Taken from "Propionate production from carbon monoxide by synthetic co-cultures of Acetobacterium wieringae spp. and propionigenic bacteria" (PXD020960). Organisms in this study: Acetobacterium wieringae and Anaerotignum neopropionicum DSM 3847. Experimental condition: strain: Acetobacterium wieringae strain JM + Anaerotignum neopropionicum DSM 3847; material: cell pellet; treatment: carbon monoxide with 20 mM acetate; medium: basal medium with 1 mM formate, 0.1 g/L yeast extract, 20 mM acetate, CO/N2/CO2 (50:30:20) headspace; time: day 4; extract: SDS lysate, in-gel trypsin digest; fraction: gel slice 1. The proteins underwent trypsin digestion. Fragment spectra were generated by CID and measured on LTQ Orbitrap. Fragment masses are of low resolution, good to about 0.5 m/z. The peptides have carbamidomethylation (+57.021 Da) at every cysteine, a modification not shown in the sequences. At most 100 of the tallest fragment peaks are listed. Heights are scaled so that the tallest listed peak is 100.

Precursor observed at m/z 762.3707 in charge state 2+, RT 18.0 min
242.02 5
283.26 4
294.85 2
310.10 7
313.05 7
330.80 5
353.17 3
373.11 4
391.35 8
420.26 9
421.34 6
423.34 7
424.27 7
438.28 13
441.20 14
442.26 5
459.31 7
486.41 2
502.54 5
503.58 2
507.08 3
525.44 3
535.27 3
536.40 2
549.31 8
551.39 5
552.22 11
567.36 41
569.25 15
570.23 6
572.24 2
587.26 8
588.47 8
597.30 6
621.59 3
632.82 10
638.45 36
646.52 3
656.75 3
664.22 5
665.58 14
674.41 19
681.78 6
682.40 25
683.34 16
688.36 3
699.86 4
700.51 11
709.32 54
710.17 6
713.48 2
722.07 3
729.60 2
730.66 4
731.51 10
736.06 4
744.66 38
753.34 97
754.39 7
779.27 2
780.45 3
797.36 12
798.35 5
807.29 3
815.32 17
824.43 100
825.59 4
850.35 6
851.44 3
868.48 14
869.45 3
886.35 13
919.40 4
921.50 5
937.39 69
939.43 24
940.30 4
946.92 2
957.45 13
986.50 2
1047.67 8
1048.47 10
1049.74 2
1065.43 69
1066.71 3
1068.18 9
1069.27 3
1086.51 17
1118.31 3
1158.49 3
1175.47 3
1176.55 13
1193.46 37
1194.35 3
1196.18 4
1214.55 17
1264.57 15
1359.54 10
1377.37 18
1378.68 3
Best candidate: TGTAQQLDAAEQYK, 99%
PTMs: none
Bonds covered: 11 of 13
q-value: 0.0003
Fragment ions:
b3-H2O	242.02
y2	310.10
b4-H2O	313.05
y3-H2O	420.26
y3	438.28
b5-H2O	441.20
b5	459.31
y4-H2O	549.31
y4	567.36
b6-H2O	569.25
b6	587.26
y10-H2O²⁺	588.47
y11²⁺	632.82
y5	638.45
y12-H2O²⁺	674.41
b7-H2O	682.40
b7	700.51
y6	709.32
y6 iso1	710.17
precursor-H2O²⁺	753.34
b8-H2O	797.36
y7-NH3	807.29
b8	815.32
y7	824.43
y7 iso1	825.59
b9-H2O	868.48
b9	886.35
y8-H2O	919.40
y8	937.39
b10-H2O	939.43
b10	957.45
y9-NH3	1048.47
y9	1065.43
b11	1086.51
y10-H2O	1175.47
y10-NH3	1176.55
y10	1193.46
y10 iso1	1194.35
b12	1214.55
y11	1264.57
b13-H2O	1359.54
b13	1377.37